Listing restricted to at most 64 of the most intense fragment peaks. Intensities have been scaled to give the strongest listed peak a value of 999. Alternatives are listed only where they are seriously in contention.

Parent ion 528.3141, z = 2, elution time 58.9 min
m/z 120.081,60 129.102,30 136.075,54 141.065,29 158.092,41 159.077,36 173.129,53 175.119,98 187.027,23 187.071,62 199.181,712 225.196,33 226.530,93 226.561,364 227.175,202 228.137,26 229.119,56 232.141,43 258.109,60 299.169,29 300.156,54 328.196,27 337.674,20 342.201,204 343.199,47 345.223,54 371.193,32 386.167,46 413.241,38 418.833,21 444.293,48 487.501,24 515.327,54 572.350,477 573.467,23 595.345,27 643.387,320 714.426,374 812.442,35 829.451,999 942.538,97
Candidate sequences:
  LLDAAGAVLGR - very high
Molecular formula: C46H82N14O14
Error: +0.1 ppm
Share of listed intensity explained: 80%
From protein: Beta-mannosidase B (FOMPIDRAFT_49536, S8EJV5)
Position in protein: 773-783
Residues the ladder does not order: none
Identified fragments:
175.12  y1
232.14  y2
345.22  y3
444.29  y4
515.33  y5
572.35  y6
643.39  y7
714.43  y8
829.45  y9
942.54  y10
227.18  b2
342.20  b3
413.24  b4
158.09  y1-NH3
328.20  y3-NH3
199.18  a2
159.08  int(DA-CO)
187.07  int(DA)
229.12  int(LD)
258.11  int(DAA)
299.17  int(AGAV)
300.16  int(LDA)
371.19  int(LDAA)

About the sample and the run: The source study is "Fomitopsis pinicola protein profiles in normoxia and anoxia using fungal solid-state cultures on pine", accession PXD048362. The sample originates from Fomitopsis pinicola. The digest was prepared with trypsin. The peptides were measured on Orbitrap Exploris 480.